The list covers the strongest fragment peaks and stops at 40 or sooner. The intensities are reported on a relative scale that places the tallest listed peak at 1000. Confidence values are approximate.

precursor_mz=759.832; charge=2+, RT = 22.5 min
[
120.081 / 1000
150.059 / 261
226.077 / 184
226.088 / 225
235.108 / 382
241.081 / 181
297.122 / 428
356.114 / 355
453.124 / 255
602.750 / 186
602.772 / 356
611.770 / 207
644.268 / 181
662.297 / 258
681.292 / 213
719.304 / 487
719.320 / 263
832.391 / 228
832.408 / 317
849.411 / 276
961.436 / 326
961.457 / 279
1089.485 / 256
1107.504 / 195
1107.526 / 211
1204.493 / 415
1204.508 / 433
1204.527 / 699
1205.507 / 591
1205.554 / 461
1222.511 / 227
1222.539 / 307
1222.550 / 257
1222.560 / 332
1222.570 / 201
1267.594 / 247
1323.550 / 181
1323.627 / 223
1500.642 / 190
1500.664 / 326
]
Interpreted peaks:
F immonium	120.081
y1	150.059
y2	297.122
b11-H2O²⁺	602.772
b11²⁺	611.770
b6-NH3	662.297
b7-NH3	719.304
b8-NH3	832.391
b8	849.411
b9-NH3	961.436
b10-H2O	1089.485
b10	1107.504
b11-H2O	1204.527
b11-NH3	1205.507
b11	1222.539
Sequence: QDLGQHGLEEDFM, probable, 90%
Elemental formula: C64H95N17O24S
Monoisotopic mass: 1517.6457 Da
Share of listed intensity explained: 47%
Cleavages seen: 4 of 12
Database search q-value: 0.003
Source protein: Serglycin (SRGN, P10124)
Measured neutral mass: 1517.649 Da

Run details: The origin of the sample is Homo sapiens. Recorded for this sample: run type: fraction series; strain: IHW09093; material: HLA-homozygous B lymphoblastoid cells; medium: RPMI with 15% fetal bovine serum and sodium pyruvate; extract: HLA-DQ-bound peptides (SPVL3 antibody affinity eluate); fraction: RP-HPLC fraction 23. Prep note: protease digestion skipped. MS used: TripleTOF 5600.